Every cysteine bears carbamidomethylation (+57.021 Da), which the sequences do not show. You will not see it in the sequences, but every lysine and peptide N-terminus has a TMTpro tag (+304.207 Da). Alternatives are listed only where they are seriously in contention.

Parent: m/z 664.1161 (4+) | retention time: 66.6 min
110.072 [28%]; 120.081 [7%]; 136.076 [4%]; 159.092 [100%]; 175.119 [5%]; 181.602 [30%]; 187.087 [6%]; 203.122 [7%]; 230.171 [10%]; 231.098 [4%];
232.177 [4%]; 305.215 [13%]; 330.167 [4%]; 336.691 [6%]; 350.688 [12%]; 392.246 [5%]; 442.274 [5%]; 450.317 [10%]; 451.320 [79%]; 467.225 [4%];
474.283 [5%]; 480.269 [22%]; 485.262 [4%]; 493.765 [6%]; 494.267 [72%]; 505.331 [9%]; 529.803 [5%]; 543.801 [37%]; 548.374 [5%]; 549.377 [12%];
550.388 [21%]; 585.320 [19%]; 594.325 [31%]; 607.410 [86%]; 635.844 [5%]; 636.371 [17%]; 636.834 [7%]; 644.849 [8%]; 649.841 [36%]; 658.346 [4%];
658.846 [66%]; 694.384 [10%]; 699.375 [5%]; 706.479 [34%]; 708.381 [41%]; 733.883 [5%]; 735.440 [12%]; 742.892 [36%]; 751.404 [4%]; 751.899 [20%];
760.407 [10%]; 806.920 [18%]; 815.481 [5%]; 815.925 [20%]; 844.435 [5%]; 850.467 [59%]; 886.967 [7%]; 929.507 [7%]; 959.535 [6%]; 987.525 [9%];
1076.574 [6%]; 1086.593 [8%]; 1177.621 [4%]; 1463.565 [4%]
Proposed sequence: SLMVDHVTEVSQWMVGVK (prob. 99%)
Formula: C106[13C]14H195N25[15N]4O33S2
Protein match: Steroid receptor RNA activator 1 (Sra1, Q80VJ2)
Measured neutral mass: 2652.435 Da
Order not fixed by the main ion series: W13-M14
Peaks accounted for:
mz,ion
451.320,y1
550.388,y2
607.410,y3
706.479,y4
392.246,b1
505.331,b2
636.371,b3
735.440,b4
850.467,b5
987.525,b6
494.267,b6 2+
1086.593,b7
543.801,b7 2+
594.325,b8 2+
658.846,b9 2+
708.381,b10 2+
751.899,b11 2+
815.925,b12 2+
485.262,b6-H2O 2+
585.320,b8-H2O 2+
649.841,b9-H2O 2+
699.375,b10-H2O 2+
742.892,b11-H2O 2+
806.920,b12-H2O 2+
959.535,a6
231.098,internal-TE
330.167,internal-VTE
467.225,internal-HVTE
110.072,Imm-H
159.092,Imm-W
305.215,tag ion

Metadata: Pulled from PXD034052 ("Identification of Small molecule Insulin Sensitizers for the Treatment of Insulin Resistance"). Sample from Mus musculus. Sample details: multiplex: pooled TMTpro-16plex channels of mixed experimental conditions. Protein cleavage by trypsin. Measured on Orbitrap Eclipse (HCD).